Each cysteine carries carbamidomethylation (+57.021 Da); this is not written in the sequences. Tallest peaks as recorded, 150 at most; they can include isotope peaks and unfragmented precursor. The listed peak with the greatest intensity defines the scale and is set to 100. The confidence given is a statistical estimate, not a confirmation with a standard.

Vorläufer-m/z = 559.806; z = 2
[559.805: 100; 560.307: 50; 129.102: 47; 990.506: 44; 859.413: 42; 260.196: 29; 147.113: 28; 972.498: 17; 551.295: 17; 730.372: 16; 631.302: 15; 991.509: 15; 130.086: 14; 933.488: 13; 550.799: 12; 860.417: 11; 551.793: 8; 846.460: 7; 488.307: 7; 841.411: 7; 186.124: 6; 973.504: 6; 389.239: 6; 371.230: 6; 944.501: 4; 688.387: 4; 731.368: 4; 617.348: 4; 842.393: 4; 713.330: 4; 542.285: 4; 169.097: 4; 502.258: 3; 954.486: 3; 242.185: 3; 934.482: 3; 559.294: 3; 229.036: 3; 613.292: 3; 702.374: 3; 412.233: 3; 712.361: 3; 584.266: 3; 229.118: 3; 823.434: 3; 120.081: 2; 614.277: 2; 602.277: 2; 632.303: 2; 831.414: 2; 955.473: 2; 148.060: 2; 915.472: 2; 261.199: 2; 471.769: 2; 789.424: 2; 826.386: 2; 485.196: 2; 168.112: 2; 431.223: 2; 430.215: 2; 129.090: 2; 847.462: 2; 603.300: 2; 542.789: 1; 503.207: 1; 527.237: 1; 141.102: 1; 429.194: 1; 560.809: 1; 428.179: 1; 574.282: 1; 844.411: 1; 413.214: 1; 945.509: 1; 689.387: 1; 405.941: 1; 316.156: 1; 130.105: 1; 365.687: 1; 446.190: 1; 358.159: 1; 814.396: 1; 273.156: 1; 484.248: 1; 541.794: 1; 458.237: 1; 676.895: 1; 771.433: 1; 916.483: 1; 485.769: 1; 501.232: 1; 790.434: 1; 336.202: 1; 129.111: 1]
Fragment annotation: y1 +K at 147.113, y2 +L at 260.196, y3 +E at 389.239, y4 +V at 488.307, y5 +E at 617.348, y6 +A at 688.387, y8 +GT at 846.460, y9 +S at 933.488, y10 +G at 990.506, b2 +KG at 186.124, b3 +S at 273.156, b5 +GT at 431.223, b6 +A at 502.258, b7 +E at 631.302, b7 2+ at 316.156, b8 +V at 730.372, b8 2+ at 365.687, b9 +E at 859.413, b9 2+ at 430.215, b10 +L at 972.498, y1-H2O at 129.102, y1-NH3 at 130.086, y2-H2O at 242.185, y3-H2O at 371.230, y9-H2O at 915.472, b2-H2O at 168.112, b2-NH3 at 169.097, b5-H2O at 413.214, b6-H2O at 484.248, b7-H2O at 613.292, b7-NH3 at 614.277, b8-H2O at 712.361, b9-H2O at 841.411, b9-NH3 at 842.393, b10-H2O at 954.486, b10-NH3 at 955.473, a8 at 702.374, a9 at 831.414, a10 at 944.501, precursor-H2O 2+ at 550.799, precursor-NH3 2+ at 551.295, precursor 2+ at 559.805, internal EV at 229.118, internal EVE at 358.159, internal AEVE at 429.194, y1-H2O M+1 at 130.105, y2 M+1 at 261.199, precursor-NH3 2+ M+1 at 551.793, precursor 2+ M+1 at 560.307, precursor 2+ M+2 at 560.809, b7 M+1 at 632.303, y6 M+1 at 689.387, y8 M+1 at 847.462, b9 M+1 at 860.417, y9-H2O M+1 at 916.483, a10 M+1 at 945.509, b10 M+1 at 973.504, y10 M+1 at 991.509
Top candidate: KGSGTAEVELK
How sure: near certain
Elemental formula: C47H83N13O18
Calculated monoisotopic mass: 1117.5979 Da
Intensity explained: 90%
Protein match: Pyruvate kinase PKM (PKM, P14618)
Species: Homo sapiens
Neutral mass: 1117.597 Da

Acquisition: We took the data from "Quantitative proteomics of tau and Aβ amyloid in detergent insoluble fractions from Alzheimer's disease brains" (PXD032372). The sample derives from Homo sapiens. Sarkosyl-insoluble pellets from frontal cortex of Alzheimer's disease brains were analysed by quantitative proteomics to measure amyloid-beta and tau peptides and their modifications. All runs are from AD brains; there is no control group. Sample details: material: frontal cortex; clinical group: Alzheimer's disease. The digestion used Lys-N. Acquired on Orbitrap Eclipse with HCD.